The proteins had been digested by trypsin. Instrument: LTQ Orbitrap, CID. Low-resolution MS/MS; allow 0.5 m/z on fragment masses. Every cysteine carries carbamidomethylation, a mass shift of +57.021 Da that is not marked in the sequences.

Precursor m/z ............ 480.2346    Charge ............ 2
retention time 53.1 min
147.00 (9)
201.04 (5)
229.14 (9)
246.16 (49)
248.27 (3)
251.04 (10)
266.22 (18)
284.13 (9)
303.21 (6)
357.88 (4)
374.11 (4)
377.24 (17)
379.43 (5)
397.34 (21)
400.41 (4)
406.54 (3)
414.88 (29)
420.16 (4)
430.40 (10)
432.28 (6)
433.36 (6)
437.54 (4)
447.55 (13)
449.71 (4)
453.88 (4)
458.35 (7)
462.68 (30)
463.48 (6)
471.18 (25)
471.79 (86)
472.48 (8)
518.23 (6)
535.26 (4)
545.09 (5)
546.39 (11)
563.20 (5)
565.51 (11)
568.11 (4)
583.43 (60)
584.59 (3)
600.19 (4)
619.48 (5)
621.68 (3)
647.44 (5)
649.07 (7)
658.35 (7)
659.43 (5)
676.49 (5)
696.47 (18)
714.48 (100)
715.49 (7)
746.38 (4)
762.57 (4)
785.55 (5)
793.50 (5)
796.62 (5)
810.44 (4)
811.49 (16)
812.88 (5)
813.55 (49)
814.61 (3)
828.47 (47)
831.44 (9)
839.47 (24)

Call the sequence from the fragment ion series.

A neutral mass of 958.455 Da follows from the precursor at m/z 480.2346 with charge 2+.

y series, reading in from the C-terminus, initial value water plus a proton (19.018):
y2 284.13: +265.11 = tentatively H + K/Q, order unknown
y3 397.34: +113.21 = L/I
y4 583.43: +186.09 = W
y5 714.48: +131.05 = M
y6 828.47: +113.99 = N
Remainder from the last y ion to MH+: 130.99 = M

We read the b series from the N-terminus, starting from a proton (1.007):
b2 246.16: +245.15 = tentatively M + N, order unknown
b3 377.24: +131.08 = M
b4 563.20: +185.96 = W
b5 676.49: +113.29 = L/I
b6 813.55: +137.06 = H
Gap from the last b ion to MH+ - H2O: 127.90 = K/Q

It matches MNMWLHK, which is 958.452 Da by calculation. Telling L from I or K from Q takes more than these masses.

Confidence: 0.99
Ions assigned: {"284.13": "y2 +HK", "397.34": "y3 +L", "583.43": "y4 +W", "714.48": "y5 +M", "828.47": "y6 +N", "414.88": "y6++", "246.16": "b2 +MN", "377.24": "b3 +M", "563.20": "b4 +W", "676.49": "b5 +L", "813.55": "b6 +H", "266.22": "y2-H2O", "696.47": "y5-H2O", "810.44": "y6-H2O", "811.49": "y6-NH3", "229.14": "b2-NH3", "658.35": "b5-H2O", "535.26": "a4", "471.18": "prec-H2O++", "584.59": "y4 isotope", "715.49": "y5 isotope", "814.61": "b6 isotope"}